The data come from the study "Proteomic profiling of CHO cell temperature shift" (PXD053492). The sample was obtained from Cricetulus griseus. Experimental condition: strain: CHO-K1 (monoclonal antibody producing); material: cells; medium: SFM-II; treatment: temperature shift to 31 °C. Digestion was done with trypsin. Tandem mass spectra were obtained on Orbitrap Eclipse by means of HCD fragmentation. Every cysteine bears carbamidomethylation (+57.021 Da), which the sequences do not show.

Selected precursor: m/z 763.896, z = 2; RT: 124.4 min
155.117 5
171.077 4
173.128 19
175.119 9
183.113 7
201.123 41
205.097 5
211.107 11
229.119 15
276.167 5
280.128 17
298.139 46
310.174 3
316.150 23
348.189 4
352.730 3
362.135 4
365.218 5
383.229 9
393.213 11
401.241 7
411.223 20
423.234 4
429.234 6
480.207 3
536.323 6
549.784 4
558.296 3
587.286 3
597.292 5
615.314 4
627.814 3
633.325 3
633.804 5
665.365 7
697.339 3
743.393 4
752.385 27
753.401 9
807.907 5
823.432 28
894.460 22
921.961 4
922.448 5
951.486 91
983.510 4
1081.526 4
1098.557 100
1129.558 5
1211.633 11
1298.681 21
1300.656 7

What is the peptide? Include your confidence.
EVSIFGAASELFTR
Posterior probability: 99%

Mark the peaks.
* 175.119 = y(1)
* 201.123 = a(2)
* 205.097 = internal-FG
* 211.107 = b(2)-H2O
* 229.119 = b(2)
* 276.167 = y(2)
* 298.139 = b(3)-H2O
* 316.150 = b(3)
* 348.189 = internal-SIF
* 401.241 = a(4)
* 411.223 = b(4)-H2O
* 423.234 = y(3)
* 429.234 = b(4)
* 536.323 = y(4)
* 549.784 = y(10)++
* 558.296 = b(5)-H2O
* 615.314 = b(6)-H2O
* 633.325 = b(6)
* 665.365 = y(5)
* 752.385 = y(6)
* 823.432 = y(7)
* 894.460 = y(8)
* 951.486 = y(9)
* 1081.526 = y(10)-NH3
* 1098.557 = y(10)
* 1211.633 = y(11)
* 1298.681 = y(12)

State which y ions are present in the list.
y1, y2, y3, y4, y5, y6, y7, y8, y9, y10, y11 and y12.

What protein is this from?
Hydroxymethylglutaryl-CoA lyase, mitochondrial (Hmgcl, A0A9J7FCZ1), residues 132 to 145 (not unique: other genes encoding it, 1).

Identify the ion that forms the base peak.
It is y(10) at m/z 1098.557: the last 10 residues (FGAASELFTR), charge 1+.

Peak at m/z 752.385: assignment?
At m/z 752.385 the ion is y(6), which denotes the last 6 residues (SELFTR), charge 1+.